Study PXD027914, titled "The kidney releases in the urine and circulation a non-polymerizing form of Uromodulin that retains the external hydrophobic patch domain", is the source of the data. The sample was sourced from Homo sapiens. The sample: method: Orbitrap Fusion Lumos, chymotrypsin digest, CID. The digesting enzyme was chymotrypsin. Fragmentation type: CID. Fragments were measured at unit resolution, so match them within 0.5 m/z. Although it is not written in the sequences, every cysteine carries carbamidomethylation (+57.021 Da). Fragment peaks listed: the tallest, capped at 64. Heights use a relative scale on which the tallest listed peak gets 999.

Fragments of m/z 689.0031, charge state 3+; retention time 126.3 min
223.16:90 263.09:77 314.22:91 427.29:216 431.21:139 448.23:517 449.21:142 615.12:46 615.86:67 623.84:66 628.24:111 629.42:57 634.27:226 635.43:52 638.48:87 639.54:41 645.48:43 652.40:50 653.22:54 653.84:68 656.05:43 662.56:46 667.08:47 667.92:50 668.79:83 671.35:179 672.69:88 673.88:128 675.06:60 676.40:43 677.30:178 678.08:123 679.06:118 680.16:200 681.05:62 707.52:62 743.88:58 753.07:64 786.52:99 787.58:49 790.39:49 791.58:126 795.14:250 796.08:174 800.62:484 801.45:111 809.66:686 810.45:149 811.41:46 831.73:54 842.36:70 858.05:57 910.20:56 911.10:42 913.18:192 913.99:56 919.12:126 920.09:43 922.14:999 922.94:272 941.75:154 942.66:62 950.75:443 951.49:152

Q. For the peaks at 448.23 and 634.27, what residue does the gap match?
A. The two peaks differ by 186.04; this matches tryptophan (W), residue mass 186.08.

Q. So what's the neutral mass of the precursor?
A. 2063.987 Da = 3 × (m/z − 1.00728).

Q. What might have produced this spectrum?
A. IDTFPTDPIKESSWPQGF (99%)

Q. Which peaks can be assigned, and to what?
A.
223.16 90 y2
263.09 77 unassigned
314.22 91 unassigned
427.29 216 unassigned
431.21 139 y4-NH3
448.23 517 y4
449.21 142 y4+i
615.12 46 unassigned
615.86 67 unassigned
623.84 66 unassigned
628.24 111 unassigned
629.42 57 unassigned
634.27 226 y5
635.43 52 y5+i
638.48 87 y11²⁺
639.54 41 unassigned
645.48 43 unassigned
652.40 50 unassigned
653.22 54 unassigned
653.84 68 unassigned
656.05 43 unassigned
662.56 46 unassigned
667.08 47 unassigned
667.92 50 unassigned
668.79 83 unassigned
671.35 179 unassigned
672.69 88 b12²⁺
673.88 128 unassigned
675.06 60 unassigned
676.40 43 unassigned
677.30 178 unassigned
678.08 123 unassigned
679.06 118 unassigned
680.16 200 unassigned
681.05 62 unassigned
707.52 62 unassigned
743.88 58 unassigned
753.07 64 unassigned
786.52 99 unassigned
787.58 49 unassigned
790.39 49 unassigned
791.58 126 unassigned
795.14 250 y14²⁺
796.08 174 unassigned
800.62 484 b14-H2O²⁺
801.45 111 unassigned
809.66 686 b14²⁺
810.45 149 unassigned
811.41 46 unassigned
831.73 54 unassigned
842.36 70 unassigned
858.05 57 b15²⁺
910.20 56 unassigned
911.10 42 unassigned
913.18 192 b16-H2O²⁺
913.99 56 unassigned
919.12 126 y16²⁺
920.09 43 unassigned
922.14 999 b16²⁺
922.94 272 unassigned
941.75 154 unassigned
942.66 62 unassigned
950.75 443 b17²⁺
951.49 152 unassigned

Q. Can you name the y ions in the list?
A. y2, y4, y5, y11, y14 and y16.

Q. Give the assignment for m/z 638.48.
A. The peak at m/z 638.48 is assigned to y11²⁺, which represents the last 11 residues (PIKESSWPQGF), charge 2+.

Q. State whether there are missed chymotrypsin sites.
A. None present.